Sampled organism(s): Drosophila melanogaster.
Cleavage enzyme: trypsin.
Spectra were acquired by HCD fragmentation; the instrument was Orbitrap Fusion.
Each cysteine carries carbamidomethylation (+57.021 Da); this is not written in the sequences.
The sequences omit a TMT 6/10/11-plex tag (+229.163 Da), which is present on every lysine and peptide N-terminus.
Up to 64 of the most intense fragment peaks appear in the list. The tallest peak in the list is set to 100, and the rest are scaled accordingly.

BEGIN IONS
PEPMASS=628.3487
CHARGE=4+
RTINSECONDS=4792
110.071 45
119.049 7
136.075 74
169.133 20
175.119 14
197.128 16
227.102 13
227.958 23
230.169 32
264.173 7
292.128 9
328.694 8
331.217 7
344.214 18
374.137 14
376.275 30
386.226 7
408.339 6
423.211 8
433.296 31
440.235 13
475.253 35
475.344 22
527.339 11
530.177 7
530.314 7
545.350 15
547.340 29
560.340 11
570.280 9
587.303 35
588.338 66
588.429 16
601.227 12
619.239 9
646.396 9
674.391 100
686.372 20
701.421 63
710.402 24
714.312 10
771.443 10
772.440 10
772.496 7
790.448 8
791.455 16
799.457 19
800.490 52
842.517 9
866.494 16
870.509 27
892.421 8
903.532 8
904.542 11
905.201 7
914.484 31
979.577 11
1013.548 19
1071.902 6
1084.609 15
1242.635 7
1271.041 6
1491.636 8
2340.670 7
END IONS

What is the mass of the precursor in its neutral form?
2509.366 Da, the result of (m/z minus 1.00728) times 4.

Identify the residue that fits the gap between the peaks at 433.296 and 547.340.
The gap equals 114.044 and corresponds to asparagine (N), which has a residue mass of 114.043.

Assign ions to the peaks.
376.275 y1 +K | 433.296 y2 +G | 547.340 y3 +N | 710.402 y4 +Y | 866.494 y6 +GV | 979.577 y7 +I | 344.214 b1 +N | 475.253 b2 +M | 588.338 b3 +I | 701.421 b4 +I | 800.490 b5 +V | 530.314 y3-NH3 | 560.340 a3 | 772.496 a5 | 374.137 PEM[Oxidation] internal | 619.239 PEM[Oxidation]TGS internal | 136.075 imm Y | 230.169 cleaved tag

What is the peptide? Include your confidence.
NMIIVPEM[Oxidation]TGSIIGVYNGK (firm)